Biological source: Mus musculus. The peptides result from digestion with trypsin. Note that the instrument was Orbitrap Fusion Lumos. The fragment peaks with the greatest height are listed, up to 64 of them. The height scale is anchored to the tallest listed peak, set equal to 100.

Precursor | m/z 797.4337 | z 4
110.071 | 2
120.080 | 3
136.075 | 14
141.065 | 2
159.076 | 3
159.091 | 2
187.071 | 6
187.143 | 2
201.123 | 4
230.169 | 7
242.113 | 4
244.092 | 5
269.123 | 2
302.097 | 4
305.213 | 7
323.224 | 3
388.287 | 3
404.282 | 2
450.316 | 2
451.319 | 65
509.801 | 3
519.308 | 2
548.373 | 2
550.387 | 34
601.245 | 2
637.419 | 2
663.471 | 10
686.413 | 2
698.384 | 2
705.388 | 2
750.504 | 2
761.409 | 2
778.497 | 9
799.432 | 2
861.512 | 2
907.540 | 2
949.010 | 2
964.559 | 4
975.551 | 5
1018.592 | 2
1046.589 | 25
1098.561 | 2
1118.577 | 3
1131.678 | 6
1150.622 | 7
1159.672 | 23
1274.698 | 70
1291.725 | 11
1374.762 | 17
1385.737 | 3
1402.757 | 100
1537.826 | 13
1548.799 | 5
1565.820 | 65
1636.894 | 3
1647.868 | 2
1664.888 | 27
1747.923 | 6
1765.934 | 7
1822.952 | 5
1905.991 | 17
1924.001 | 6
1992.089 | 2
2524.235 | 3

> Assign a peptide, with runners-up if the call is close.
[+304.2071]-RAEISNAIDQYVTGTIGEGEDLVK[+304.2071] - 0.99

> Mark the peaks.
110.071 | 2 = ?
120.080 | 3 = ?
136.075 | 14 = Imm-Y
141.065 | 2 = int TG-H2O
159.076 | 3 = int TG
159.091 | 2 = ?
187.071 | 6 = int GE
187.143 | 2 = ?
201.123 | 4 = int IS
230.169 | 7 = ?
242.113 | 4 = ?
244.092 | 5 = int DQ
269.123 | 2 = ?
302.097 | 4 = int GED
305.213 | 7 = whole tag
323.224 | 3 = ?
388.287 | 3 = ?
404.282 | 2 = ?
450.316 | 2 = ?
451.319 | 65 = y1
509.801 | 3 = ?
519.308 | 2 = ?
548.373 | 2 = ?
550.387 | 34 = y2
601.245 | 2 = ?
637.419 | 2 = ?
663.471 | 10 = y3
686.413 | 2 = ?
698.384 | 2 = ?
705.388 | 2 = ?
750.504 | 2 = ?
761.409 | 2 = ?
778.497 | 9 = y4
799.432 | 2 = ?
861.512 | 2 = b5
907.540 | 2 = y5
949.010 | 2 = ?
964.559 | 4 = y6
975.551 | 5 = b6
1018.592 | 2 = a7
1046.589 | 25 = b7
1098.561 | 2 = ?
1118.577 | 3 = ?
1131.678 | 6 = a8
1150.622 | 7 = y8
1159.672 | 23 = b8
1274.698 | 70 = b9
1291.725 | 11 = ?
1374.762 | 17 = a10
1385.737 | 3 = b10-NH3
1402.757 | 100 = b10
1537.826 | 13 = a11
1548.799 | 5 = b11-NH3
1565.820 | 65 = b11
1636.894 | 3 = a12
1647.868 | 2 = b12-NH3
1664.888 | 27 = b12
1747.923 | 6 = b13-H2O
1765.934 | 7 = b13
1822.952 | 5 = b14
1905.991 | 17 = b15-H2O
1924.001 | 6 = b15
1992.089 | 2 = ?
2524.235 | 3 = b21

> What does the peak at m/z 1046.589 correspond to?
Ion: b7. m/z: 1046.589. Corresponds to the first 7 residues (RAEISNA), charge 1+.

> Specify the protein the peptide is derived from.
Bifunctional purine biosynthesis protein ATIC (Atic, Q9CWJ9), residues 484 to 507.

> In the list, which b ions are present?
b5, b6, b7, b8, b9, b10, b11, b12, b13, b14, b15 and b21.

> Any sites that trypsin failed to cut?
1 (after R1).